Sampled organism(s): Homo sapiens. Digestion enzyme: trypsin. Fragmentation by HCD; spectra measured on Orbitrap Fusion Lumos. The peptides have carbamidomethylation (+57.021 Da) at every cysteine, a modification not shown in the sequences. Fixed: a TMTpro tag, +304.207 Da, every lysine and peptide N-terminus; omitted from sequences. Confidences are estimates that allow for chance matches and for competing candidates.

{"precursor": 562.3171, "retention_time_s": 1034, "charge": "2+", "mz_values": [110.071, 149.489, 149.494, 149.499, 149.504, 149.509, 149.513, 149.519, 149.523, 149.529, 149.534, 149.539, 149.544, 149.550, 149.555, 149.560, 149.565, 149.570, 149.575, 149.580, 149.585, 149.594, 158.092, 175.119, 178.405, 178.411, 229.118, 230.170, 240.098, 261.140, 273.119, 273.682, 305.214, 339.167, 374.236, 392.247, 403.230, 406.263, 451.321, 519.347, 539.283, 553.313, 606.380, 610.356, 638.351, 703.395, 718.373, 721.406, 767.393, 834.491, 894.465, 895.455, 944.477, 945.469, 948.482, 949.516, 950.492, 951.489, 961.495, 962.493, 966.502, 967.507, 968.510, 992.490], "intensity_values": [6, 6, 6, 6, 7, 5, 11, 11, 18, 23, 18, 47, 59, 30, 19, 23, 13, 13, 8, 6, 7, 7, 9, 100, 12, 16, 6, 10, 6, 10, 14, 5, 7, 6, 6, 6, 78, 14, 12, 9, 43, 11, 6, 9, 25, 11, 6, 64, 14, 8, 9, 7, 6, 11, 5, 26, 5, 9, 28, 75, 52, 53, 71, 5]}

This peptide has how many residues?
Residues: 7.

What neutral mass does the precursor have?
It is 1122.620 Da, since (m/z − 1.00728) × 2 gives that value.

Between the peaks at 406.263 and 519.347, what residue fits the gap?
A difference of 113.084 is observed; it matches leucine or isoleucine (L/I), residue mass 113.084.

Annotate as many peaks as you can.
{"y1": 175.119, "y3": 403.230, "y6": 718.373, "b1": 406.263, "b2": 519.347, "b3": 606.380, "b4": 721.406, "b5": 834.491, "b6": 949.516, "y1-NH3": 158.092, "y2-NH3": 273.119, "b4-H2O": 703.395, "parent-H2O^2+": 553.313, "intact tag": 305.214}

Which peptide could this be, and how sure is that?
TLSDLDR
Estimated confidence: secure
Alternative assignments: n/a

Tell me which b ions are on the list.
b1, b2, b3, b4, b5 and b6.

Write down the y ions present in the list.
y1, y3 and y6.

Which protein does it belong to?
Ribose-5-phosphate isomerase (RPIA, P49247), residues 145 to 151.

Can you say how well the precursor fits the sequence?
From the calculated m/z, 562.3175, an error of -0.8 ppm follows.